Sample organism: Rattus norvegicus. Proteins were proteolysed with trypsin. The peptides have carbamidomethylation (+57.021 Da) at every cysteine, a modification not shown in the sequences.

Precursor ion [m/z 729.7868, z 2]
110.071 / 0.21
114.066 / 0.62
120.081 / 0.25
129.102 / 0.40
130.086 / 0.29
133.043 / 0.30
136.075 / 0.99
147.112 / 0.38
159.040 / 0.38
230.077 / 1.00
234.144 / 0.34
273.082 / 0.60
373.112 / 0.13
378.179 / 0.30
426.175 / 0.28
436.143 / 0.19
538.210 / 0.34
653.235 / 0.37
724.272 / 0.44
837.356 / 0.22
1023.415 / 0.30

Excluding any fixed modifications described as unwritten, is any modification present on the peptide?
Yes. Reportable: carbamylation on the N-terminus.

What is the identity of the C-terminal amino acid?
Lysine, written K.

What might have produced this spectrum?
[Carbamyl]-DNYGELADCCAK
How sure: 85%

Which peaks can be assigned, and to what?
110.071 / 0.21 [none]
114.066 / 0.62 [none]
120.081 / 0.25 [none]
129.102 / 0.40 [y1-18]
130.086 / 0.29 [y1-17]
133.043 / 0.30 [imm. C(cam)]
136.075 / 0.99 [imm. Y]
147.112 / 0.38 [y1]
159.040 / 0.38 [b1]
230.077 / 1.00 [none]
234.144 / 0.34 [none]
273.082 / 0.60 [b2]
373.112 / 0.13 [none]
378.179 / 0.30 [y3]
426.175 / 0.28 [none]
436.143 / 0.19 [b3]
538.210 / 0.34 [y4]
653.235 / 0.37 [y5]
724.272 / 0.44 [y6]
837.356 / 0.22 [y7]
1023.415 / 0.30 [y9]